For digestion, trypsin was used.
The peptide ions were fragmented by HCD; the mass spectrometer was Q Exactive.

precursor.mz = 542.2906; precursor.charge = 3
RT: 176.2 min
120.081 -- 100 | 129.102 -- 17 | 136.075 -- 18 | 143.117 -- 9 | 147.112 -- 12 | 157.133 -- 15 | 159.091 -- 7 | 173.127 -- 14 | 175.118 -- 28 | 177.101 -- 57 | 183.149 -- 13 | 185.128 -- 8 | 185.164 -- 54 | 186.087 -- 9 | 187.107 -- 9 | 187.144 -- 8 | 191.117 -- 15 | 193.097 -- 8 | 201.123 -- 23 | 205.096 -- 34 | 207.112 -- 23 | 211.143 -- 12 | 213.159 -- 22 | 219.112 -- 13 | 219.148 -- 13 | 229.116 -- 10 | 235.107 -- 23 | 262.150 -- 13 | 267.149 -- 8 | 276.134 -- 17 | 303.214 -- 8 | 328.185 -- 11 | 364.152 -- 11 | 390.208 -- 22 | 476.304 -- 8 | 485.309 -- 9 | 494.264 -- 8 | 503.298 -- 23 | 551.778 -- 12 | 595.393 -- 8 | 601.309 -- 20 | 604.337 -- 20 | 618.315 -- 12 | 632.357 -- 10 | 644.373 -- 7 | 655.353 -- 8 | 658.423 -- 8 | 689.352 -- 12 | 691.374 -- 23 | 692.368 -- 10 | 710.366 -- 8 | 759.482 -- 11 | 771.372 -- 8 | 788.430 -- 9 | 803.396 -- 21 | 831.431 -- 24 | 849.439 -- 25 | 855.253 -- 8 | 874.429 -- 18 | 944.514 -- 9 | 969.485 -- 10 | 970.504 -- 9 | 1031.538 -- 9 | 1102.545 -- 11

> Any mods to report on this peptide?
None to report.

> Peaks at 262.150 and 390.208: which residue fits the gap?
The distance between the peaks is 128.058, which fits the residue mass of glutamine (Q), 128.059.

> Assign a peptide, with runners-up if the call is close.
VLSFESIGTSTLQSR
Reliability: high, 99%
Lower-ranked matches: n/a

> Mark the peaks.
imm(F): 120.081
y1: 175.118
a2: 185.164
b2: 213.159
y2: 262.150
y3: 390.208
y5: 604.337
y6: 691.374
y8-H2O: 831.431
y8: 849.439
y9-H2O: 944.514
y10-H2O: 1031.538

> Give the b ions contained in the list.
b2.

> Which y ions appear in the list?
y1, y2, y3, y5, y6 and y8.

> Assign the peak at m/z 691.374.
mz=691.374; ion=y6; description=the last 6 residues (STLQSR), charge 1+

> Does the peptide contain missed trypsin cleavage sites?
No.